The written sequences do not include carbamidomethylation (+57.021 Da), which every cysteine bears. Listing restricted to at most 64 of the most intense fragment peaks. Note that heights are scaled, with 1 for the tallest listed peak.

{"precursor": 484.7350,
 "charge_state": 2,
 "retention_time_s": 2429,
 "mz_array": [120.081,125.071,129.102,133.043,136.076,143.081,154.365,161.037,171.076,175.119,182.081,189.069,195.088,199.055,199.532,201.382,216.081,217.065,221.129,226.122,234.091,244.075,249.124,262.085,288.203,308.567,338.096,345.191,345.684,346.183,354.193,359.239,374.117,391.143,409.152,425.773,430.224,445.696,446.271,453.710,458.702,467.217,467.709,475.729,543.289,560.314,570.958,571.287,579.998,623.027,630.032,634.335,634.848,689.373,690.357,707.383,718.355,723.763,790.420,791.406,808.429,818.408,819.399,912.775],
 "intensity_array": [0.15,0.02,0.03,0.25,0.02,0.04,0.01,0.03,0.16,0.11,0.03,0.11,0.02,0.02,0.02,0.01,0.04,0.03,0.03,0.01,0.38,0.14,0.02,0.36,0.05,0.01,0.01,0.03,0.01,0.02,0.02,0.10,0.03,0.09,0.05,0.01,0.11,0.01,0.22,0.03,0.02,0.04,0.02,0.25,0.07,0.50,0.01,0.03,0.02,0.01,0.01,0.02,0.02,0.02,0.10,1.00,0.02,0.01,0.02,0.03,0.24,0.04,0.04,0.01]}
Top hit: CTFNSALR
Match probability: 0.99
PTMs: only the fixed ones
Calculated monoisotopic mass: 967.4546 Da
Error: +0.9 ppm
Share of listed intensity explained: 78%
Bond coverage: 7 of 7
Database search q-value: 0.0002
Source protein: Pre-mRNA-splicing factor cwf3 (cwf3, Q9P7R9)
Taxon: Schizosaccharomyces pombe
Neutral mass: 967.455 Da
Peaks accounted for: 120.081 Imm-F | 133.043 a1 | 175.119 y1 | 221.129 internal-TF-CO | 234.091 a2 | 244.075 b2-H2O | 249.124 internal-TF | 262.085 b2 | 288.203 y2 | 345.191 y6-H2O++ | 345.684 y6-NH3++ | 354.193 y6++ | 359.239 y3 | 391.143 b3-H2O | 409.152 b3 | 446.271 y4 | 475.729 prec-H2O++ | 543.289 y5-NH3 | 560.314 y5 | 689.373 y6-H2O | 690.357 y6-NH3 | 707.383 y6 | 790.420 y7-H2O | 791.406 y7-NH3 | 808.429 y7

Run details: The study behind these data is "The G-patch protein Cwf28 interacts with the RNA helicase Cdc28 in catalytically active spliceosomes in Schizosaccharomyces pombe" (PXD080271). The sample was prepared from Schizosaccharomyces pombe. Conditions of this sample: strain: h- cwf28-TAP::KanMX4; genotype: Cwf28 C-terminally TAP-tagged; material: tandem affinity purification eluate from cells; treatment: bait: Cwf28-TAP; medium: YE + 5S, 32 °C; extract: tandem affinity purification, tryptic digest. Digestion: trypsin. Tandem mass spectra were obtained on LTQ Orbitrap Elite by means of HCD fragmentation.